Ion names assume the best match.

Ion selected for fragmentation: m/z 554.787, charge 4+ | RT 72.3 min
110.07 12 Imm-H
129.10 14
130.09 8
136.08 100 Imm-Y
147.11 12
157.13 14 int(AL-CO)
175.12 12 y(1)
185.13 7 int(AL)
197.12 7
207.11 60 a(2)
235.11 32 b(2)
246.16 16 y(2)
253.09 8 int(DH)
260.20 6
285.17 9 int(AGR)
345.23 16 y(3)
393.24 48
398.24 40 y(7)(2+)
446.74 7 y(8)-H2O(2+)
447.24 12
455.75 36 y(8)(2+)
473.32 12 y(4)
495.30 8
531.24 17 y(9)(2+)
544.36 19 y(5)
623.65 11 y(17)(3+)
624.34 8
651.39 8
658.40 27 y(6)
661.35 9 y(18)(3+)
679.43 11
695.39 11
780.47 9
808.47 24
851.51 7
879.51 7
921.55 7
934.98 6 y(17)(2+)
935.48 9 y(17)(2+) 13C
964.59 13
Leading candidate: YALAGRPLAELC[+47.9847]DHNAKVAR 0.90
Modifications: trioxidation on C12
Molecular formula: C94H154N30O30S
Bond coverage: 11 of 19
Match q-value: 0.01
From protein: GATOR2 complex protein WDR24 (WDR24, Q96S15)
Protein positions: 419-438
Order not fixed by the main ion series: Y1-A2, A4-L11

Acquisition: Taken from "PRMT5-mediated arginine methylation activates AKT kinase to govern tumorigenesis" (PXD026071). Derived from Homo sapiens. HA-AKT1 immunoprecipitated from transfected HEK293T cells, SDS-PAGE band excised, trypsin digested; EASY nLC 1200, C18 50 cm column, 180 min gradient; Orbitrap Fusion Lumos DDA with HCD; MaxQuant search. Sample details: strain: HEK293T; material: cells; genotype: HA-AKT1 overexpression; time: 48 h post transfection; extract: HA immunoprecipitation, AKT1 gel band. The protease here was trypsin. MS instrument: Orbitrap Fusion Lumos | fragmentation: HCD.